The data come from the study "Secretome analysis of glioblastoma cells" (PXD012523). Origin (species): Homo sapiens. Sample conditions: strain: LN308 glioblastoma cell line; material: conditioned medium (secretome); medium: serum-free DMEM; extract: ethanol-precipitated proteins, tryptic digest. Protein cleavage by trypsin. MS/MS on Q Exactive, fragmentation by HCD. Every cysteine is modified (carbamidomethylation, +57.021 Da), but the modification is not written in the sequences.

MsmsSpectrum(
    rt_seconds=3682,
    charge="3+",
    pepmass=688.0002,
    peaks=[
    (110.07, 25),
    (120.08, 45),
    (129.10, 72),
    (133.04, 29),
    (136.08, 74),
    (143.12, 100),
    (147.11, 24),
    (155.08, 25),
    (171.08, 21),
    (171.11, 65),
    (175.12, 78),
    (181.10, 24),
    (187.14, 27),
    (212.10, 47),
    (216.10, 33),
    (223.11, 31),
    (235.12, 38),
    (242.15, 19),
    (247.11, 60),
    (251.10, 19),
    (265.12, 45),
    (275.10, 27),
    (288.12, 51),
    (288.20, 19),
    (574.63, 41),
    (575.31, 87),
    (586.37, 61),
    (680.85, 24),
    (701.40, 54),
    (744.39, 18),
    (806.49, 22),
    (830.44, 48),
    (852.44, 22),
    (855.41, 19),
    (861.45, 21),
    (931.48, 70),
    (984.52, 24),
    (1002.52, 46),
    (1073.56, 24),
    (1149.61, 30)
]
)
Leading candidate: AVEGCVSASQAATEDGQLLR
Confidence in the match: 0.90
Not ruled out: none
Modifications: only the fixed ones
Calculated monoisotopic mass: 2060.9797 Da
Mass error: -0.4 ppm
Matched intensity: 38%
Cleavages seen: 9 of 19
Source protein: Talin-1 (TLN1, Q9Y490)
Organism: Homo sapiens
Stretches of unproven order: A1-V2, E3-Q10, G16-L18
Fragment ions:
133.04: imm. C(cam)
143.12: a2
171.11: b2
175.12: y1
288.20: y2
586.37: y5
701.40: y6
830.44: y7
931.48: y8
984.52: y9-H2O
1002.52: y9
1073.56: y10